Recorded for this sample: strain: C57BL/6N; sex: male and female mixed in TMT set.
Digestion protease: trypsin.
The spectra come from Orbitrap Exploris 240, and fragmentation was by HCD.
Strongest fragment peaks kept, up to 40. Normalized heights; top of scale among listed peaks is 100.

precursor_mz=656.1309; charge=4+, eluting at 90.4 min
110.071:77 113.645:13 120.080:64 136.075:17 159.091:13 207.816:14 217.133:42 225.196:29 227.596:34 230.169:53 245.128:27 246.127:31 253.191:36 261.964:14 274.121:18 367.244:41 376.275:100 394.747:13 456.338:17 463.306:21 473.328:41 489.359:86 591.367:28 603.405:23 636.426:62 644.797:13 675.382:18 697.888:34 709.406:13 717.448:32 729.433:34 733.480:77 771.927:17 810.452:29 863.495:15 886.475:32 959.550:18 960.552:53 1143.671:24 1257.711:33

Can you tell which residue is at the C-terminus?
Lysine, written K.

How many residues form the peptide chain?
The peptide is 19 residues long.

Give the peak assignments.
110.071 [Imm-H]; 120.080 [Imm-F]; 217.133 [int PF-CO]; 230.169 [cleaved tag]; 245.128 [int PF]; 367.244 [y4 2+]; 376.275 [y1]; 456.338 [b2]; 489.359 [y2]; 603.405 [b3]; 636.426 [y3]; 697.888 [b11 2+]; 717.448 [b4]; 733.480 [y4]; 886.475 [b14-H2O 2+]; 959.550 [b7]; 1143.671 [b9]; 1257.711 [b10]

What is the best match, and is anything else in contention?
[TMT6plex]-LLFNAGNIANHFFTVPFLK[TMT6plex]
Confidence: confident

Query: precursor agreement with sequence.
Against the calculated m/z of 656.1307, the error is +0.4 ppm.

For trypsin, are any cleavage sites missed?
It has none.